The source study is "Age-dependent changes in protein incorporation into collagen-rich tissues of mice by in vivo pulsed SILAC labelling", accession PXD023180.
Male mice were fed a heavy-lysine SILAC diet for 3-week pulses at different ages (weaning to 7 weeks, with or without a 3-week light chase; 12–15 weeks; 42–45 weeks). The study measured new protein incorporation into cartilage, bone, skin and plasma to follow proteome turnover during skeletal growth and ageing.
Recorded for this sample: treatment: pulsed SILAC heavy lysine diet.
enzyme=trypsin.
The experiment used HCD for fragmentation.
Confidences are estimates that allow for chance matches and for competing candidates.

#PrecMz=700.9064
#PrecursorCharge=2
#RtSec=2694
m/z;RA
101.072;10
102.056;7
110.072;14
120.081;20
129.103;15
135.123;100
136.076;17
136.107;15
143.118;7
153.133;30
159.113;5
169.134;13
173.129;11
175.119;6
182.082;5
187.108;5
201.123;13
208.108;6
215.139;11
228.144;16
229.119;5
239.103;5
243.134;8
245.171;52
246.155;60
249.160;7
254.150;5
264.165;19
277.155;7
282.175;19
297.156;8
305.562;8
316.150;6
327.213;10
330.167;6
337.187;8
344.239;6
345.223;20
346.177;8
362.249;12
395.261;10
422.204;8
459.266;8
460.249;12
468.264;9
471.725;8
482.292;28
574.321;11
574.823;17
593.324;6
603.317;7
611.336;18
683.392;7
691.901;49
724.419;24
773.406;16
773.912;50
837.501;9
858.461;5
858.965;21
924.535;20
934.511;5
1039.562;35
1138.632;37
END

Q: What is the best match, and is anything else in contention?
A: QK[Label:13C(6)]VDSLLESLEK[Label:13C(6)] (confidence 0.99)

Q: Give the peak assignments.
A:
101.072 a1+
102.056 imm. E
135.123 y1-H2O+
136.107 y1-NH3+
153.133 y1+
173.129 int. SL-CO
201.123 int. SL
215.139 int. LE-CO
243.134 int. LE
245.171 b2-H2O+
246.155 b2-NH3+
264.165 y2-H2O+
282.175 y2+
316.150 int. DSL
330.167 int. LES
344.239 b3-H2O+
345.223 b3-NH3+
362.249 b3+
395.261 y3+
459.266 b4-H2O+
460.249 b4-NH3+
482.292 y4+
593.324 y5-H2O+
611.336 y5+
691.901 precursor-H2O++
724.419 y6+
837.501 y7+
924.535 y8+
1039.562 y9+
1138.632 y10+

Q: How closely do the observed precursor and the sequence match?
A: The m/z should be 700.9053 in theory, so the error is +1.5 ppm.

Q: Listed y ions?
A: y1, y2, y3, y4, y5, y6, y7, y8, y9 and y10.

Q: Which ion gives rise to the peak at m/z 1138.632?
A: What appears at m/z 1138.632 is y10+, namely the last 10 residues (VDSLLESLEK), charge 1+.